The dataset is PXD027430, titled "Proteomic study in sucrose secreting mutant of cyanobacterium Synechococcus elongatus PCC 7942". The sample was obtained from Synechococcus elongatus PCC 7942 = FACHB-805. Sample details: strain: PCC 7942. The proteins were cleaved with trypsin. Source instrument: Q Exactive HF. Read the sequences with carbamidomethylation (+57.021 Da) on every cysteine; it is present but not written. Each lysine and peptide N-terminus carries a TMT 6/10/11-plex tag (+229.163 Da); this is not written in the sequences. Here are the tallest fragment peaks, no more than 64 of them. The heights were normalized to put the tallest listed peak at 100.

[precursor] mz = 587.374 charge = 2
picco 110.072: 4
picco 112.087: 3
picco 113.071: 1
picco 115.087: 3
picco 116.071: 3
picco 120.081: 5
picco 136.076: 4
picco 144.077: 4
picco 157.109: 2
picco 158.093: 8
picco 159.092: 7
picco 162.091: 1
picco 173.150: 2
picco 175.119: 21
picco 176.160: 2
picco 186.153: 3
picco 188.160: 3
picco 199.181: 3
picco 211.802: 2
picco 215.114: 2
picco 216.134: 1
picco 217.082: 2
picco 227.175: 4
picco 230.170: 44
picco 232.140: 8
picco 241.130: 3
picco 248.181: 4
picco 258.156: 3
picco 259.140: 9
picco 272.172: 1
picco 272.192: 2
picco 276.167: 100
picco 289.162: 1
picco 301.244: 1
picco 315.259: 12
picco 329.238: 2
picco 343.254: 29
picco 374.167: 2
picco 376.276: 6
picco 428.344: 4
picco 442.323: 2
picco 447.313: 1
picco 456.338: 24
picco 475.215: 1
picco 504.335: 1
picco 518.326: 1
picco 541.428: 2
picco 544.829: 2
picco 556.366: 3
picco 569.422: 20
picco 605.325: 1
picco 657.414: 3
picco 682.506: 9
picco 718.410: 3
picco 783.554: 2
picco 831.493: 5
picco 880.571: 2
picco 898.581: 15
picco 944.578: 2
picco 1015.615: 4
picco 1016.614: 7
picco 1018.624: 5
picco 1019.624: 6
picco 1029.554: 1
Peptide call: LILLTDTR, probability 99%
Bond coverage: 7 of 7
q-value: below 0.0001
From protein: Acetylglutamate kinase (argB, Q6V1L5)
Protein positions: 204-211
Protein's organism: Synechococcus elongatus
Stretches of unproven order: none
Ions assigned: 112.087: immonium R-NH3, 157.109: y1-H2O, 158.093: y1-NH3, 175.119: y1, 199.181: internal IL-CO, 217.082: internal TD, 227.175: internal IL, 230.170: intact tag, 258.156: y2-H2O, 259.140: y2-NH3, 276.167: y2, 315.259: a1, 343.254: b1, 374.167: y3-NH3, 428.344: a2, 456.338: b2, 475.215: y4-NH3, 541.428: a3, 569.422: b3, 605.325: y5, 682.506: b4, 718.410: y6, 783.554: b5, 831.493: y7, 880.571: b6-H2O, 898.581: b6